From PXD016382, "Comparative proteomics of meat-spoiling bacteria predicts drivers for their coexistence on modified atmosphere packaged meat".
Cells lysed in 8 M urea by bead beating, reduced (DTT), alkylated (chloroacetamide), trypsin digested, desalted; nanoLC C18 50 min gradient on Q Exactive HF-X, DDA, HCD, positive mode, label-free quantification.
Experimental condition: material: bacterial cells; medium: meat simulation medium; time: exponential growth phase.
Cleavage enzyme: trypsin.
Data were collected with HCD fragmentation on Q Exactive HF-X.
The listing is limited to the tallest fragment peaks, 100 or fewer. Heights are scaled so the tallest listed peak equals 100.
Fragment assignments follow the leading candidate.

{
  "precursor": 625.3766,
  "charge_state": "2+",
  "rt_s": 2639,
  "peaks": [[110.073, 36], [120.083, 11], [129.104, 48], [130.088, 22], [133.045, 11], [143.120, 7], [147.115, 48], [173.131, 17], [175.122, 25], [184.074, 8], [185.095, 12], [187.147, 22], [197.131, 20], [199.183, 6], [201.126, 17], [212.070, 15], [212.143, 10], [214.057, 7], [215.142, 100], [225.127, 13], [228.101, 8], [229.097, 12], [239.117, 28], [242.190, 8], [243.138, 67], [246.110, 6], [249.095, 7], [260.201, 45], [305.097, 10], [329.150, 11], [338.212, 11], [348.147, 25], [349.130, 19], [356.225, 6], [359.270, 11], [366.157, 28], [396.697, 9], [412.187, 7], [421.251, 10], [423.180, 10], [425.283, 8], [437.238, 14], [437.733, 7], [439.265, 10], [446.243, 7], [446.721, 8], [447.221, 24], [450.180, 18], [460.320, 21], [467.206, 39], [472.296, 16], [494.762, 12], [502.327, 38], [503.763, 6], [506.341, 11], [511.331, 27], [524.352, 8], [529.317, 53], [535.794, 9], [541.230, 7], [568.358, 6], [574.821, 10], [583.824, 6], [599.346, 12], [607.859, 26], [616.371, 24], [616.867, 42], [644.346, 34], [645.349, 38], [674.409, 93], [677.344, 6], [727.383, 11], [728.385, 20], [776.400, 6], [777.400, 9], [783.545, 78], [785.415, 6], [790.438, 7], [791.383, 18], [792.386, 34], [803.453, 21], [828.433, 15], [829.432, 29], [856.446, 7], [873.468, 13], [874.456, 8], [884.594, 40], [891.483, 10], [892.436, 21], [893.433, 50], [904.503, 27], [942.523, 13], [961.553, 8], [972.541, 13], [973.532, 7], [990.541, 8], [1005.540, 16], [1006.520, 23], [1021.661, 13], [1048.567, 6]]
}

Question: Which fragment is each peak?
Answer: 147.115 -> y1; 260.201 -> y2; 359.270 -> y3; 460.320 -> y4; 783.545 -> y7; 884.594 -> y8; 1021.661 -> y9; 511.331 -> y9^2; 568.358 -> y10^2; 229.097 -> b2; 366.157 -> b3; 467.206 -> b4; 677.344 -> b6; 790.438 -> b7; 891.483 -> b8; 446.243 -> b8^2; 129.104 -> y1-H2O; 130.088 -> y1-NH3; 242.190 -> y2-H2O; 502.327 -> y9-H2O^2; 212.070 -> b2-NH3; 348.147 -> b3-H2O; 349.130 -> b3-NH3; 450.180 -> b4-NH3; 873.468 -> b8-H2O; 874.456 -> b8-NH3; 437.238 -> b8-H2O^2; 437.733 -> b8-NH3^2; 972.541 -> b9-H2O; 973.532 -> b9-NH3; 616.371 -> precursor-H2O^2; 616.867 -> precursor-NH3^2; 425.283 -> internal TPLI; 524.352 -> internal PLITV; 110.073 -> imm H

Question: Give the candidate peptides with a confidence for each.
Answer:
1) NNHTPLITVLK, probability 99%
Likely also present: SGTTTEPAIAFR (2+), giving 175.122 -> y1; 246.110 -> b3; 674.409 -> y6; 803.453 -> y7; 904.503 -> y8